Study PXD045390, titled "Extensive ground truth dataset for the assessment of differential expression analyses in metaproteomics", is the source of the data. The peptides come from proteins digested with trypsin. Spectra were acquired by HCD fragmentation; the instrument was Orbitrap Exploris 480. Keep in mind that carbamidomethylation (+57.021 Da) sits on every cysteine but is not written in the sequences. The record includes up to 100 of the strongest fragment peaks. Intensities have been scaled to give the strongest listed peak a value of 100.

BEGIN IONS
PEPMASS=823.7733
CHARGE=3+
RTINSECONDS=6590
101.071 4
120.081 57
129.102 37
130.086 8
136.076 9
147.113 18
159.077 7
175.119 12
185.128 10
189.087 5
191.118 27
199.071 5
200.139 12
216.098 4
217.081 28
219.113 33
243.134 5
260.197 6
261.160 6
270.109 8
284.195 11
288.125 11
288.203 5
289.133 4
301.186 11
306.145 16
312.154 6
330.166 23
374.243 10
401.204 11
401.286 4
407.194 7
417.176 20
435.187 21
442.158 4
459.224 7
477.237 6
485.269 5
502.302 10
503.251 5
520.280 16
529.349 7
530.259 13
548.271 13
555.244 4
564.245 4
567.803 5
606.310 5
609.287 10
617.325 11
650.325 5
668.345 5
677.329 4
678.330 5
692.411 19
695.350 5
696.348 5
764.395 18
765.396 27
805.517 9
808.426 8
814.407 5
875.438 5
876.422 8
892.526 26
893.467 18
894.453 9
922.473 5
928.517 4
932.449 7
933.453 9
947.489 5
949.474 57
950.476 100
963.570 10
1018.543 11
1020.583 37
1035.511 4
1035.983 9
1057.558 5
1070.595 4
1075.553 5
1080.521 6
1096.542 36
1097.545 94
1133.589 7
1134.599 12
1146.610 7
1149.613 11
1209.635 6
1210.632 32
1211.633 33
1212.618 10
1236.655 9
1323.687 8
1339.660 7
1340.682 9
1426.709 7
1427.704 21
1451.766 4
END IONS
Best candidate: AKPPEGIDPIGASSEGASLYQLIR (0.99)
Modified residues: none | Chemical formula: C109H177N29O36 | Theoretical neutral mass: 2468.2911 Da | Precursor mass error: +2.8 ppm | Matched intensity: 16% | Bonds covered: 14 of 23
Ions assigned: 101.071: immonium Q | 136.076: immonium Y | 175.119: y1 | 200.139: b2 | 288.203: y2 | 401.286: y3 | 529.349: y4 | 617.325: b13^2 | 692.411: y5 | 808.426: b8 | 892.526: y7 | 963.570: y8 | 1018.543: b10 | 1020.583: y9 | 1057.558: b11-18 | 1146.610: b12 | 1149.613: y10 | 1236.655: y11 | 1323.687: y12 | 1451.766: y14
Probably mixed in: FASELFGQFDQNLK (2+, m/z 822.41): 147.113: y1 | 219.113: b2 | 260.197: y2 | 306.145: b3 | 435.187: b4 | 502.302: y4 | 548.271: b5 | 764.395: y6 | 949.474: y8 | 1096.542: y9